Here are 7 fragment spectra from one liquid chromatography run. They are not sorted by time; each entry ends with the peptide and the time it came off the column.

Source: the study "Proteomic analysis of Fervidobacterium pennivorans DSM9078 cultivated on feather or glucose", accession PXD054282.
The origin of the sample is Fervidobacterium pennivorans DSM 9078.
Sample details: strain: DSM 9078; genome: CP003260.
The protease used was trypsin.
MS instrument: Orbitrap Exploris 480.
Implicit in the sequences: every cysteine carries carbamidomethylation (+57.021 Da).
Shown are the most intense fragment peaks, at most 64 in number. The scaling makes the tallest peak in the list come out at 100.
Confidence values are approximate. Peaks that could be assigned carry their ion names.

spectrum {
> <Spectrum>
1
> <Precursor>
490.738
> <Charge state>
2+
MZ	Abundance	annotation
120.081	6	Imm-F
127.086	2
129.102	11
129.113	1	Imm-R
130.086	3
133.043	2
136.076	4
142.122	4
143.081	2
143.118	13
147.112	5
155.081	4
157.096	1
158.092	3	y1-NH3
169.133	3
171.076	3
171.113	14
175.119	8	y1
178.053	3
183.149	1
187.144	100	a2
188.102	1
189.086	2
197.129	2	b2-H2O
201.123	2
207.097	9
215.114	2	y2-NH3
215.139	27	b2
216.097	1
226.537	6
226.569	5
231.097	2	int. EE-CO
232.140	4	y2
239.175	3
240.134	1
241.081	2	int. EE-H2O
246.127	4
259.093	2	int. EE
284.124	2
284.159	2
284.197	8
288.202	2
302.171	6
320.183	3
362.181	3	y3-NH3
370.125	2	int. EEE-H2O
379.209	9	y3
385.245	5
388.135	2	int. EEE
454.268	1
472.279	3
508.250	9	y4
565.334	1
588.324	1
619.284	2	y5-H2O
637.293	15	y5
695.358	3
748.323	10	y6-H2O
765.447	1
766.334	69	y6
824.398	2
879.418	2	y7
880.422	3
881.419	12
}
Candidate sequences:
1) TIEEEFGR (secure, 99%)
tR = 39.3 min

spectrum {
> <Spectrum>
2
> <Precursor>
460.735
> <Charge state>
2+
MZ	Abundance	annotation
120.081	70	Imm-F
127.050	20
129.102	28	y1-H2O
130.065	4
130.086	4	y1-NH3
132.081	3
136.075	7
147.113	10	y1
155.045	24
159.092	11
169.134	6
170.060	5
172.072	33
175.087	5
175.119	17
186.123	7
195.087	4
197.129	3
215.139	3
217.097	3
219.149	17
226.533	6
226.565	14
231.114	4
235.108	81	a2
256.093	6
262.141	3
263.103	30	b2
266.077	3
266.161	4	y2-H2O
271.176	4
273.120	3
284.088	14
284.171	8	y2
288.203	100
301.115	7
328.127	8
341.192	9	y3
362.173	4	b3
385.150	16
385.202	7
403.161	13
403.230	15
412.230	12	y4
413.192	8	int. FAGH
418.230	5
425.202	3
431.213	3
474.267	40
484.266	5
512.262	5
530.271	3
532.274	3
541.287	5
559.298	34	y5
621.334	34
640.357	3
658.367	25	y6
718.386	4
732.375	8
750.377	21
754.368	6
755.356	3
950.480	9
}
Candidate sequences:
1) DFVFAGHK (secure, 99%)
tR = 38.3 min

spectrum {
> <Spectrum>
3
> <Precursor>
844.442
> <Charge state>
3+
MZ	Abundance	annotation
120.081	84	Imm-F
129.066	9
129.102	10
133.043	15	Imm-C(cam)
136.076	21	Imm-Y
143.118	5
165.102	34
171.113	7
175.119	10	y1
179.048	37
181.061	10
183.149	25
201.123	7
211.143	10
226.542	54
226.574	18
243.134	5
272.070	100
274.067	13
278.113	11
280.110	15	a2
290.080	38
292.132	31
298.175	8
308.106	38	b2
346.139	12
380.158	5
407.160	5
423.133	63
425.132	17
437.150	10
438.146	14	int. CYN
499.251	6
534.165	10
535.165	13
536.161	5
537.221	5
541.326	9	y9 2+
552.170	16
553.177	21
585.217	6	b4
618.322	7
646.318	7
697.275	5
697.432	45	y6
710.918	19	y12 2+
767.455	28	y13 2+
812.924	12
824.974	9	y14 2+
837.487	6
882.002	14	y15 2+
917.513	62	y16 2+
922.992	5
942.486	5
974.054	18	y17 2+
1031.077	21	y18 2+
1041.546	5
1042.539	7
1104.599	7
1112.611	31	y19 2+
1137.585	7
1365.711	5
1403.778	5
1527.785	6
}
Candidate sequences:
1) FCYNIANDLPIEIRDPNVVLR (secure, 99%)
tR = 92.7 min

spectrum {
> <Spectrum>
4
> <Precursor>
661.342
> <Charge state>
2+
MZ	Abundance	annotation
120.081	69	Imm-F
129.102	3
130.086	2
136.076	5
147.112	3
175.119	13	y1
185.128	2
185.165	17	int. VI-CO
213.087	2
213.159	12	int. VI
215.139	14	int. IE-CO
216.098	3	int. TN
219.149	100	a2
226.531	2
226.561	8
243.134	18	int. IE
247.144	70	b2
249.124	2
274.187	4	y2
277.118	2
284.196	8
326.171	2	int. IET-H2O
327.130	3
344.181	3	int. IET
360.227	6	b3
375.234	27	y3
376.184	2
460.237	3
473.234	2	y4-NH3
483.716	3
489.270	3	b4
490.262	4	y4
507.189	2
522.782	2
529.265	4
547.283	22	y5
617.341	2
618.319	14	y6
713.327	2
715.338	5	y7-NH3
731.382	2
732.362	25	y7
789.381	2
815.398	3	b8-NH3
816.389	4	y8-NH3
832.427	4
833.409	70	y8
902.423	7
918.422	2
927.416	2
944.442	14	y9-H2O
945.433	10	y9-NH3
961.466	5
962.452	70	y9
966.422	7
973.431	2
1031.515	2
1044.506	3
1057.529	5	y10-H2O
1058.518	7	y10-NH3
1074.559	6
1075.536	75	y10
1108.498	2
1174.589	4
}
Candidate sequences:
1) FVIETNAGN[Deamidated]TVR (secure, 99%)
tR = 50.1 min

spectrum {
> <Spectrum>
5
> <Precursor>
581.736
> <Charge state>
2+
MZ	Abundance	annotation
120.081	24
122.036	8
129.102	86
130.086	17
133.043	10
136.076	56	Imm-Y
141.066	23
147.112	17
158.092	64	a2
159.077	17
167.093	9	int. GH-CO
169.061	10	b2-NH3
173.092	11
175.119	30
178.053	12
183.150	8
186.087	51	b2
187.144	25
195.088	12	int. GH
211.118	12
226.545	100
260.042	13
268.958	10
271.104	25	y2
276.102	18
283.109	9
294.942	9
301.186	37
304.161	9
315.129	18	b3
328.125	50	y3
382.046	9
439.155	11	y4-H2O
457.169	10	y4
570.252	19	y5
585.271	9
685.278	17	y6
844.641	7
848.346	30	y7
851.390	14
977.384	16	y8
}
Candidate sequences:
1) NAEYDLEGHD (secure, 99%)
tR = 33.0 min

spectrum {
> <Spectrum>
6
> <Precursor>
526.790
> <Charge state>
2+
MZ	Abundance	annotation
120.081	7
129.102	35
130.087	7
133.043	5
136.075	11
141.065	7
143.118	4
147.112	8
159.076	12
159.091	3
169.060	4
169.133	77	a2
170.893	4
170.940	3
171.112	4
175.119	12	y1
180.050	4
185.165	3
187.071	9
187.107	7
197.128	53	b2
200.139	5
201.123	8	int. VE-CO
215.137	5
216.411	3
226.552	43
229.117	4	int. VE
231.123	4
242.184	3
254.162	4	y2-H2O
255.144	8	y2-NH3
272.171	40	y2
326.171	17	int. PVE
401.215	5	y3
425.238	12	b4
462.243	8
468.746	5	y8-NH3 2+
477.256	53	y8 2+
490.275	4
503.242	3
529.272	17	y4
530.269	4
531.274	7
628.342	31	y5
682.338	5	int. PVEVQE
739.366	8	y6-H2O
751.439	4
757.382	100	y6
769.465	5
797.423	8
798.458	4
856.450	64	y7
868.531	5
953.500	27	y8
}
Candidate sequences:
1) VPVEVQEPR (secure, 99%)
tR = 31.0 min

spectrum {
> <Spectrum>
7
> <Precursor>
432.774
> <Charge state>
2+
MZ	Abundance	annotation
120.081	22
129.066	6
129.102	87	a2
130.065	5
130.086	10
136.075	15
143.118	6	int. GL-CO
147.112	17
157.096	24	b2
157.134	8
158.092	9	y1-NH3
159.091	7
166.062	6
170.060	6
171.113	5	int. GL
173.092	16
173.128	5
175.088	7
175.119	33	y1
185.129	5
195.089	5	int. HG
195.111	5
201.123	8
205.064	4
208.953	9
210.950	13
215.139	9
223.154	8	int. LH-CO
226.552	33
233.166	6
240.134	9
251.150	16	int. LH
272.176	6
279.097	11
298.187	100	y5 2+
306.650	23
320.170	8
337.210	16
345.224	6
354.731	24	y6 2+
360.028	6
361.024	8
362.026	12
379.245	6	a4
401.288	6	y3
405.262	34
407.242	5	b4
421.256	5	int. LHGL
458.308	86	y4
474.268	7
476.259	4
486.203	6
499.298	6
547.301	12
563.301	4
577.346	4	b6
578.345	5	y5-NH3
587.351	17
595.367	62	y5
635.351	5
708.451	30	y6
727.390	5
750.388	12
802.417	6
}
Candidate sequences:
1) GVLHGLLR (secure, 99%)
tR = 41.0 min